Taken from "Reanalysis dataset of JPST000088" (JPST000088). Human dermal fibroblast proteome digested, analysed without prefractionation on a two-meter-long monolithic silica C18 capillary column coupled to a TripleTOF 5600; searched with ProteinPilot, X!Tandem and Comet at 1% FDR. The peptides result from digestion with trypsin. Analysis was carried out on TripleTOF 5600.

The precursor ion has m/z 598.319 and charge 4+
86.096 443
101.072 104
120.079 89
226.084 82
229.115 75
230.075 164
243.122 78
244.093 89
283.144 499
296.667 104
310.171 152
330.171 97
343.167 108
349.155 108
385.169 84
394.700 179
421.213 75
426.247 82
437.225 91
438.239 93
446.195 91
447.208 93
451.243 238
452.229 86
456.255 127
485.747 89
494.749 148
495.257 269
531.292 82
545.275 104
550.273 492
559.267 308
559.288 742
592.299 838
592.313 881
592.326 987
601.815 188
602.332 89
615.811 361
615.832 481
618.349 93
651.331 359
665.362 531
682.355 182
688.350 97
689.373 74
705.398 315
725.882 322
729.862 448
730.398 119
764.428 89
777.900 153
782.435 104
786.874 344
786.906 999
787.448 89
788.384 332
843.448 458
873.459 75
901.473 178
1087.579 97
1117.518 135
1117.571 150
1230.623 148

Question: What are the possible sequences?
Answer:
1. RPSFYHLSEIVENLLPGQYK: 99%

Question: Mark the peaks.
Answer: [(310.171, "y2 +YK"), (438.239, "y3 +Q"), (495.257, "y4 +G"), (592.313, "y5 +P"), (705.398, "y6 +L"), (531.292, "y9^2 +ENL"), (1117.571, "y19^2"), (651.331, "b5"), (788.384, "b6 +H"), (394.700, "b6^2"), (901.473, "b7 +L"), (451.243, "b7^2"), (494.749, "b8^2 +S"), (330.171, "b8^3"), (559.267, "b9^2 +E"), (1230.623, "b10 +I"), (615.811, "b10^2"), (665.362, "b11^2 +V"), (729.862, "b12^2 +E"), (786.906, "b13^2 +N"), (843.448, "b14^2 +L"), (421.213, "y3-NH3"), (485.747, "b8-H2O^2"), (550.273, "b9-H2O^2"), (777.900, "b13-H2O^2"), (226.084, "int. EN-H2O"), (244.093, "int. EN"), (283.144, "int. PGQ"), (349.155, "int. GQY"), (86.096, "immonium L/I"), (101.072, "immonium Q"), (120.079, "immonium F")]

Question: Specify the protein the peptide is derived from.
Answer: Platelet-derived growth factor receptor alpha (PDGFRA, P16234), residues 940 to 959.